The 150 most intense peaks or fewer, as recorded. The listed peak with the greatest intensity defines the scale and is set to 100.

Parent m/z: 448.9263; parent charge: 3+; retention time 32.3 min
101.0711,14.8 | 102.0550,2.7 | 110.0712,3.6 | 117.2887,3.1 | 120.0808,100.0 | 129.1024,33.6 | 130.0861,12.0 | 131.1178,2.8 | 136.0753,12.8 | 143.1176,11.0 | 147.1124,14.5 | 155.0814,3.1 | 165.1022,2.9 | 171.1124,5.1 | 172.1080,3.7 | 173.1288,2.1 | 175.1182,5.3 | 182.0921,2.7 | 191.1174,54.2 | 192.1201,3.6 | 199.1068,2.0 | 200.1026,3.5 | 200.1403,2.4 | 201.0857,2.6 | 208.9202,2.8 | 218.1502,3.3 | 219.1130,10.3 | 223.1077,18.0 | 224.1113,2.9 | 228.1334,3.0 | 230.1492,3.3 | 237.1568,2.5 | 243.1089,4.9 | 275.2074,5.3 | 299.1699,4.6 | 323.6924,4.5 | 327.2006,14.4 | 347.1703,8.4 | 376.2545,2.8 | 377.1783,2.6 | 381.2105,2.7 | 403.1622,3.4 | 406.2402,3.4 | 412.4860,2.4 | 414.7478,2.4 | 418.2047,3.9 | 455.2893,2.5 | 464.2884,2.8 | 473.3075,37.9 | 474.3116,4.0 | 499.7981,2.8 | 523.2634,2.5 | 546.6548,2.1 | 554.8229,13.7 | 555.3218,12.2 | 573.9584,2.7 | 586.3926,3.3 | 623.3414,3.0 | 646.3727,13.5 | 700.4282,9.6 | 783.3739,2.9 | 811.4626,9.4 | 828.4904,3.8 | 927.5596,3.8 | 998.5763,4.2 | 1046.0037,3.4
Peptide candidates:
#1 AFQAVQNLPTKK [0.99]
Mods: none
Chemical formula: C61H101N17O17
Monoisotopic mass: 1343.7561 Da
Error: +0.7 ppm
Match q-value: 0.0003
Source protein: Rho GTPase-activating protein 18 (ARHGAP18, Q8N392)
Position in protein: 422-433
Taxon: Homo sapiens
Measured neutral mass: 1343.757 Da
Matched peaks:
m/z 101.0711: immonium Q
m/z 120.0808: immonium F
m/z 129.1024: y1-18
m/z 130.0861: y1-17
m/z 143.1176: int(AV-28)
m/z 147.1124: y1
m/z 171.1124: int(AV)
m/z 172.1080: int(QA-28)
m/z 191.1174: a2
m/z 192.1201: a2 13C
m/z 199.1068: int(PT)
m/z 200.1026: int(QA)
m/z 200.1403: int(VQ-28)
m/z 219.1130: b2
m/z 228.1334: int(VQ)
m/z 230.1492: int(TK)
m/z 237.1568: y4^2
m/z 243.1089: int(QN)
m/z 275.2074: y2
m/z 299.1699: int(QAV)
m/z 327.2006: int(PTK)
m/z 347.1703: b3
m/z 376.2545: y3
m/z 406.2402: y7-17^2
m/z 414.7478: y7^2
m/z 418.2047: b4
m/z 464.2884: y8^2
m/z 473.3075: y4
m/z 474.3116: y4 13C
m/z 499.7981: y9^2
m/z 554.8229: y10-18^2
m/z 555.3218: y10-18^2 13C
m/z 586.3926: y5
m/z 700.4282: y6
m/z 811.4626: y7-17
m/z 828.4904: y7
m/z 927.5596: y8

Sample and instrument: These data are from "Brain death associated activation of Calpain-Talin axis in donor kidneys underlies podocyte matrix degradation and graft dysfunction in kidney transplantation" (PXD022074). The sample was prepared from Homo sapiens. Enzyme used for proteolysis: trypsin. The instrument was Q Exactive HF.